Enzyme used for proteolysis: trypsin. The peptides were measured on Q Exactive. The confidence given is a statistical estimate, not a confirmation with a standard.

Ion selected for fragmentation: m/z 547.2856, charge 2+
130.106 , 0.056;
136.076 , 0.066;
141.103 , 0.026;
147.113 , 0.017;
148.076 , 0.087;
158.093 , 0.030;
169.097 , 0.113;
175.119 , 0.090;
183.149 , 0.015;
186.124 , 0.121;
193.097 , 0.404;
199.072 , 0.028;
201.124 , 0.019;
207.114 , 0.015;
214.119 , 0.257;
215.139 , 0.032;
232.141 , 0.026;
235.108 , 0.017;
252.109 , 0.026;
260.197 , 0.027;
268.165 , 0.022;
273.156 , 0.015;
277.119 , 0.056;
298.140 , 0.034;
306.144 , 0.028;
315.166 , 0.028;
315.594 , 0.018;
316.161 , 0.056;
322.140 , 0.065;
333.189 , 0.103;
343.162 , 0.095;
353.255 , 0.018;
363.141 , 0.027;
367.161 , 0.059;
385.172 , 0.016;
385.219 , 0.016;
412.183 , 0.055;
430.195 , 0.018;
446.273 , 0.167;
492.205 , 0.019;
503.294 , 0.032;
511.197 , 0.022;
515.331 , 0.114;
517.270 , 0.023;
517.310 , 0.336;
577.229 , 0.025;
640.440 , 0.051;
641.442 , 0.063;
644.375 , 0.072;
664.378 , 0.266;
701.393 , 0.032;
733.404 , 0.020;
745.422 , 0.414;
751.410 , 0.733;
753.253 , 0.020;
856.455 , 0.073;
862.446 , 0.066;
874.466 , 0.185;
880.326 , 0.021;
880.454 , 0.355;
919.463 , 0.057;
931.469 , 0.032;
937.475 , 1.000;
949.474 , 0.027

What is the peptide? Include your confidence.
[Carbamidomethyl]-VGESFALTGR
ID confidence: 85%

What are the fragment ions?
{"y1-NH3": 158.093, "y1": 175.119, "a2": 186.124, "internal SF-CO": 207.114, "b2": 214.119, "internal LT": 215.139, "y2": 232.141, "internal SF": 235.108, "internal SFA": 306.144, "a3": 315.166, "y3-NH3": 316.161, "y3": 333.189, "b3": 343.162, "b4-H2O": 412.183, "b4": 430.195, "y4": 446.273, "y5": 517.310, "y6": 664.378, "y7-H2O": 733.404, "y7": 751.410, "y8": 880.454, "y9": 937.475}

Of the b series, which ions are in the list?
b2, b3 and b4.